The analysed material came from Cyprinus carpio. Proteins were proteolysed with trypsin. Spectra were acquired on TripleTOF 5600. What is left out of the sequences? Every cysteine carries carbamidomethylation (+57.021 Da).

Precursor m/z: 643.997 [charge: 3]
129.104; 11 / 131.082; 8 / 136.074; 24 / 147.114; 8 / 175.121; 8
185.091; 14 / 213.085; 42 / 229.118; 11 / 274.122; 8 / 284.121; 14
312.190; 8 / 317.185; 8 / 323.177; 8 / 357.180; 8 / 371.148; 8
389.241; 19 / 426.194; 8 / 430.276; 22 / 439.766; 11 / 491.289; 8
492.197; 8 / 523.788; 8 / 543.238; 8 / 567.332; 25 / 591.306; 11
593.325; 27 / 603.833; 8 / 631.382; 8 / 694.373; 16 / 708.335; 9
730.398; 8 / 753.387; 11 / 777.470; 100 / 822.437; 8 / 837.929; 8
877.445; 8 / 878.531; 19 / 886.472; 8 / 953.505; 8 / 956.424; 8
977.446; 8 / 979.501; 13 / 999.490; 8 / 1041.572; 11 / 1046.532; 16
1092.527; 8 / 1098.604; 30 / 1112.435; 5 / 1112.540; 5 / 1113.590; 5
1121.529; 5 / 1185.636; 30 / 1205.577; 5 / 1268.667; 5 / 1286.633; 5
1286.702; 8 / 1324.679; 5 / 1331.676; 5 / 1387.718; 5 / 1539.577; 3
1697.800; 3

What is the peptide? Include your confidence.
ASPDATTTSGYTPLHLAAR
Conf.: 0.99
Could also be: none close

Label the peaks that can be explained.
175.121 = y1+ | 430.276 = y4+ | 567.332 = y5+ | 777.470 = y7+ | 389.241 = y7++ | 878.531 = y8+ | 439.766 = y8++ | 1041.572 = y9+ | 1098.604 = y10+ | 1185.636 = y11+ | 593.325 = y11++ | 1286.702 = y12+ | 1387.718 = y13+ | 694.373 = y13++ | 837.929 = y16++ | 591.306 = y17+++ | 543.238 = b6+ | 1268.667 = y12-H2O+ | 877.445 = y17-H2O++ | 131.082 = a2+ | 185.091 = internal-SP | 312.190 = internal-TPL | 136.074 = imm. Y